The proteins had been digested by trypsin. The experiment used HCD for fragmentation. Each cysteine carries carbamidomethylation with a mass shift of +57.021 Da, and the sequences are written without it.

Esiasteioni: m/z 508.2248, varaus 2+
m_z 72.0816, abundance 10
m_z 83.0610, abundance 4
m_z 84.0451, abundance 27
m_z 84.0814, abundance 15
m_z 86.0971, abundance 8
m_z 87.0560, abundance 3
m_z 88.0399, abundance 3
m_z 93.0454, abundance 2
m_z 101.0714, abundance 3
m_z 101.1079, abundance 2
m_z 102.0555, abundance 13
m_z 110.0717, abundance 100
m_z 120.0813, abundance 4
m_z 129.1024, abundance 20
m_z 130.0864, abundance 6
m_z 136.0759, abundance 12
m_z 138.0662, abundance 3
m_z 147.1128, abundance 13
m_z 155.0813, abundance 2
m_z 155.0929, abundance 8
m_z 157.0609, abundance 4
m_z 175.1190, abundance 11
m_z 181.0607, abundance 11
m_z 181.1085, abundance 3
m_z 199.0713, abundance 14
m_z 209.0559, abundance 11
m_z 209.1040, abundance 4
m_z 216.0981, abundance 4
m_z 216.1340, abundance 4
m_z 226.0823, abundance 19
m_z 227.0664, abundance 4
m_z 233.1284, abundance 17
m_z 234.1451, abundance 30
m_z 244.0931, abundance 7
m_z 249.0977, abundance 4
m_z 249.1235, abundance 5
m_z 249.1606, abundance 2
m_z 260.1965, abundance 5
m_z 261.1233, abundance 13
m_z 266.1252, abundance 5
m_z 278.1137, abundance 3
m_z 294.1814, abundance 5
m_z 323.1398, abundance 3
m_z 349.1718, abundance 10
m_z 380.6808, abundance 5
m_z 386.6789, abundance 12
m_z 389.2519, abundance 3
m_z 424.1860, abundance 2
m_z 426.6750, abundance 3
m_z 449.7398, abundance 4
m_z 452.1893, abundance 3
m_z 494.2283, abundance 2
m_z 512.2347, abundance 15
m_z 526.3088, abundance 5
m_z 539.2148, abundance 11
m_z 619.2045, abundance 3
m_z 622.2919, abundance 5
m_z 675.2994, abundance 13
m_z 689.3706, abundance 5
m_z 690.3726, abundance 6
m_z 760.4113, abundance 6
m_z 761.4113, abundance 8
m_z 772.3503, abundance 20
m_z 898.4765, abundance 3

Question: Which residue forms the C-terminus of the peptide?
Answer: Lysine, symbol K.

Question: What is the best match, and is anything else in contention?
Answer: ENPYYDSK
Probability correct: 99%

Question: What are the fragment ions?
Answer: 147.1128 y1+, 234.1451 y2+, 349.1718 y3+, 512.2347 y4+, 675.2994 y5+, 772.3503 y6+, 386.6789 y6++, 244.0931 b2+, 129.1024 y1-H2O+, 130.0864 y1-NH3+, 216.1340 y2-H2O+, 494.2283 y4-H2O+, 226.0823 b2-H2O+, 227.0664 b2-NH3+, 102.0555 a1+, 216.0981 a2+, 424.1860 int PYY, 539.2148 int PYYD, 84.0451 imm E-H2O, 84.0814 imm K-NH3, 87.0560 imm N, 88.0399 imm D, 101.1079 imm K, 136.0759 imm Y
Apparently also in the isolation window: HQADVAHAYHTLR [z=3] - 175.1190 y1+, 266.1252 b2+, 389.2519 y3+, 452.1893 b4+, 526.3088 y4+, 622.2919 b6+, 689.3706 y5+, 760.4113 y6+